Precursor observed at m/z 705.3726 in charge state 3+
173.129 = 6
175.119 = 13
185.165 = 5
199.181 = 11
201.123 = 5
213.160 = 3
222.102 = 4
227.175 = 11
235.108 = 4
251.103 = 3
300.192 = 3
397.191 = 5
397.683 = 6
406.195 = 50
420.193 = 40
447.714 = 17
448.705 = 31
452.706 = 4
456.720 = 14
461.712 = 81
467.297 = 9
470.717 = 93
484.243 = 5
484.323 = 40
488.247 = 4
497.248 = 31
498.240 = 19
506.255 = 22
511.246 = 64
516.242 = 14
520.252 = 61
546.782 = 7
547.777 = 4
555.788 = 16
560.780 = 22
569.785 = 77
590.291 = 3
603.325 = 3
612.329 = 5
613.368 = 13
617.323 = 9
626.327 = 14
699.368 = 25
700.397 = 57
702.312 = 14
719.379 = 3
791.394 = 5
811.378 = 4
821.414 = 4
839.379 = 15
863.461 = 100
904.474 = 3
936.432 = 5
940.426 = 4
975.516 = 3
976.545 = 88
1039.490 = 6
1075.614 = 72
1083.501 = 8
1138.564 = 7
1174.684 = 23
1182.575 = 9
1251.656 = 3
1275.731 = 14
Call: ERTEWHTVVIYSEPLVR
Match probability: 99%
Not ruled out: none
Calculated mass: 2113.0956 Da
Precursor mass error: +0.2 ppm
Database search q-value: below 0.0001
Residues whose order the peaks leave open: E1-E4, W5-H6, P14-V16
Ion assignments: y1 = 175.119, y4 = 484.323, y5 = 613.368, y6 = 700.397, y7 = 863.461, y8 = 976.545, y9 = 1075.614, y10 = 1174.684, y11 = 1275.731, b4 = 516.242, b6 = 839.379, b6 2+ = 420.193, b7 = 940.426, b7 2+ = 470.717, b8 = 1039.490, b8 2+ = 520.252, b9 = 1138.564, b9 2+ = 569.785, b10 = 1251.656, b10 2+ = 626.327, y4-NH3 = 467.297, b7-H2O 2+ = 461.712, b8-H2O 2+ = 511.246, b9-H2O 2+ = 560.780, b10-H2O 2+ = 617.323, a4 = 488.247, parent-H2O 3+ = 699.368, internal TV-CO = 173.129, internal VI-CO = 185.165, internal TV = 201.123, internal VI = 213.160, internal YS = 251.103, internal TVV = 300.192

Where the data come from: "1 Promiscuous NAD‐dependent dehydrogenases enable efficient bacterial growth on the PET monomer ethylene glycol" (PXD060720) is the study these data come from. This sample is of Paracoccus denitrificans SD1 origin. The study asks which enzymes let Paracoccus denitrificans grow on the PET monomer ethylene glycol. Label-free whole-cell proteomics compared cells grown on ethylene glycol with cells grown on glyoxylate, and also profiled laboratory-evolved strains grown on ethylene glycol. Conditions of this sample: material: cells. The protease here was trypsin. Spectra from Orbitrap Exploris 480, fragmentation method HCD.